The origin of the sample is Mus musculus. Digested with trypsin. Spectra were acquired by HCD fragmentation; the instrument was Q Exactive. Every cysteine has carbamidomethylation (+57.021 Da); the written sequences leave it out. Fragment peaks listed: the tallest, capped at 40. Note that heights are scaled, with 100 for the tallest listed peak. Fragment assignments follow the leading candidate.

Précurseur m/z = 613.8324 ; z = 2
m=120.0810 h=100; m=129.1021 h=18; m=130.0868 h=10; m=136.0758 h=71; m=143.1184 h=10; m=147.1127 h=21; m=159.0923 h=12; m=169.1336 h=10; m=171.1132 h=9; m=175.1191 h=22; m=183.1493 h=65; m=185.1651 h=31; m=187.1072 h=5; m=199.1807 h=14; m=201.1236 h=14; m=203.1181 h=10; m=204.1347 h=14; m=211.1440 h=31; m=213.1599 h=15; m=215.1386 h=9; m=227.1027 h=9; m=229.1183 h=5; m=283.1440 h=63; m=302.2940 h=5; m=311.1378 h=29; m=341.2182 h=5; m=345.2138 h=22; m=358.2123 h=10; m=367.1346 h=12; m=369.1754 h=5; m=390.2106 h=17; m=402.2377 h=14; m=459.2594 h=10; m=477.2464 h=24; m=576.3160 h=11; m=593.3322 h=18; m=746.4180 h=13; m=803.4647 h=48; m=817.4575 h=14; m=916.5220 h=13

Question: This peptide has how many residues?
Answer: It contains 11 residues.

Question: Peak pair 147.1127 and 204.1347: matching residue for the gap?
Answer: Gap: 57.0220 | Match: glycine (G) | Residue mass: 57.0215

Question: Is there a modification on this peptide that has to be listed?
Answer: No, there is none to report.

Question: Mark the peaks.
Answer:
147.1127	y_1+
204.1347	y_2+
390.2106	y_3+
477.2464	y_4+
576.3160	y_5+
746.4180	y_7+
817.4575	y_8+
916.5220	y_9+
311.1378	b_2+
129.1021	y_1-H2O+
130.0868	y_1-NH3+
187.1072	y_2-NH3+
283.1440	a_2+
143.1184	internal-VA-CO
171.1132	internal-VA
185.1651	internal-LV-CO
213.1599	internal-LV
341.2182	internal-VAGL
120.0810	imm(F)
136.0758	imm(Y)
159.0923	imm(W)

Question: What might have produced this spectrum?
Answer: FYVAGLVSWGK
Estimated probability: 0.99
Other candidates: none found